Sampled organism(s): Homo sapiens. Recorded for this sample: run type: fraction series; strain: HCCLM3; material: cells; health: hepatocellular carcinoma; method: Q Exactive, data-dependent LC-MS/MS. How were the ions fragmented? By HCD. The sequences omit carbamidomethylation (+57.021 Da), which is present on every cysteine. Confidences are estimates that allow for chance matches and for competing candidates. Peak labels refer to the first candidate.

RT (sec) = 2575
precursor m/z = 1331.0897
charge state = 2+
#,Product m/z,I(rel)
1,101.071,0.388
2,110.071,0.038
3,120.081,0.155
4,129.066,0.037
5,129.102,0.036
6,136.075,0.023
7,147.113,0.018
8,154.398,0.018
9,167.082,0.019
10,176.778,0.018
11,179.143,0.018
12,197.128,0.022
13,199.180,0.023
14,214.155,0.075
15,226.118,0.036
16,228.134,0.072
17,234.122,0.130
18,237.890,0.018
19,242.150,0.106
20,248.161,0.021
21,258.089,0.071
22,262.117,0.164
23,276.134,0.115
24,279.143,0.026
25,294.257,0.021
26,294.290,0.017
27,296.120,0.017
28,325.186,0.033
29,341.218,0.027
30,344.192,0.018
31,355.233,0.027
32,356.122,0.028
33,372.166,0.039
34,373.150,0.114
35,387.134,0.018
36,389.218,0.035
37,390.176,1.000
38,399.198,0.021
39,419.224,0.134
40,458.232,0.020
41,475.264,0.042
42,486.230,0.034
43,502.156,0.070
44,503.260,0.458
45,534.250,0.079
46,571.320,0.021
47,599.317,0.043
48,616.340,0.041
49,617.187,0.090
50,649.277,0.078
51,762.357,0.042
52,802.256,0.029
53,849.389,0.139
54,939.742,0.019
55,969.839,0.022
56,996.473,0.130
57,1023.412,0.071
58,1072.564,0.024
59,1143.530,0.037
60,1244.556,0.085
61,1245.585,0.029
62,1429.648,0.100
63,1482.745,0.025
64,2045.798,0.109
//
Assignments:
  101.071 Q immonium
  120.081 F immonium
  129.102 y1-H2O
  147.113 y1
  214.155 int. QI-CO
  234.122 a2
  242.150 int. QI
  248.161 y2
  258.089 int. PC
  262.117 b2
  276.134 int. FQ
  344.192 y3-H2O
  355.233 int. QIL
  372.166 b3-H2O
  373.150 b3-NH3
  387.134 int. PCE
  389.218 int. FQI
  390.176 b3
  419.224 y4
  475.264 a4
  486.230 b4-NH3
  502.156 int. PCED
  503.260 b4
  534.250 y5
  599.317 b5-NH3
  616.340 b5
  617.187 int. PCEDD
  649.277 y6
  762.357 y7
  849.389 y8
  996.473 y9
  1023.412 y18++
  1143.530 y10
  1244.556 y11
  1429.648 y13
Possible peptides:
#1 NFQILPCEDDGQTFFSLDDGNTK: 0.99
PTMs: only the fixed ones
Formula: C115H169N29O42S
Matched intensity: 83%
Bonds covered: 15 of 22
Protein's organism: Homo sapiens